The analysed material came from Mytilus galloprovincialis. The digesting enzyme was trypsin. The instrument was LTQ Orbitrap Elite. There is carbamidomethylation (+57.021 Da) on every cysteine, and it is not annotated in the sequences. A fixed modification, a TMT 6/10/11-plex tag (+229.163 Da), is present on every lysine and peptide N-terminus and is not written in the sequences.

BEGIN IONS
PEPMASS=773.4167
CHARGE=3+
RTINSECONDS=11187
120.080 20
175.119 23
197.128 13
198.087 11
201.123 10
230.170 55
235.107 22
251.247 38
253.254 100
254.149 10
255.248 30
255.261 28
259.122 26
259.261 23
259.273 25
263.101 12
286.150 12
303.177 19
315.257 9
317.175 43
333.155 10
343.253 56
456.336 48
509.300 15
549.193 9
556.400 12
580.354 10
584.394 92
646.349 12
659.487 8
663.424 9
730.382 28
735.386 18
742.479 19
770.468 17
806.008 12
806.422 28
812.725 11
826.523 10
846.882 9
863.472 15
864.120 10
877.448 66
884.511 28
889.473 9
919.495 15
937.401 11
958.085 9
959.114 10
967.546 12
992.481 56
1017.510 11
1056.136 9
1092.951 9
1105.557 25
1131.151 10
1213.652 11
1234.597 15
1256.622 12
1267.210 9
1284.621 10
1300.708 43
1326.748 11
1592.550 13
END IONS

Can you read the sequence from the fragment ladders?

The neutral mass of the precursor (m/z 773.4167, 3+) is 2317.228 Da.

Stepping through the y ions from the C-terminus, beginning from water plus a proton (19.018):
y1 175.119: +156.101 = R
y2 303.177: +128.058 = Q
y(n) 730.382: +427.205 = residues not identified by this step
y(n) 877.448: +147.066 = F
y(n) 992.481: +115.033 = maybe D
y(n) 1105.557: +113.076 = L/I
y(n) 1234.597: +129.040 = E
Whole peptide (MH+) minus the last y ion: 1083.64 = residues not identified by this step

b ladder from the N-terminus, baseline proton = 1.007:
b1 343.253: +342.246 = L/I with the terminal +229.16
b2 456.336: +113.083 = L/I
b3 584.394: +128.058 = Q
b4 770.468: +186.074 = W
b5 884.511: +114.043 = N
b(n) 1326.748: +442.237 = residues not identified by this step

Between the cleavages of b 884.511 and y 1234.597, by the precursor mass: 200.13 = possibly L/I + S, or T + V

Putting the steps together: LLQWN<gap 200.13>EL<gap 115.033>F<gap 427.205>QR. This is not a full sequence. Any L could be I.

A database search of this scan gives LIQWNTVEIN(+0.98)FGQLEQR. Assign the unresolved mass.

200.13: TV, 200.116 by calculation
115.033: N(+0.98), 115.027 by calculation
427.205: GQLE, 427.207 by calculation
Whole peptide: calculated 2317.227 Da, measured 2317.228.

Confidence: 0.99
Peak assignments:
120.080 → immonium F
175.119 → y1
230.170 → intact tag
286.150 → y2-NH3
303.177 → y2
315.257 → a1
333.155 → int. FGQ
343.253 → b1
456.336 → b2
556.400 → a3
584.394 → b3
730.382 → y6
742.479 → a4
770.468 → b4
877.448 → y7
884.511 → b5
967.546 → b6-H2O
992.481 → y8
1105.557 → y9
1234.597 → y10
1326.748 → b9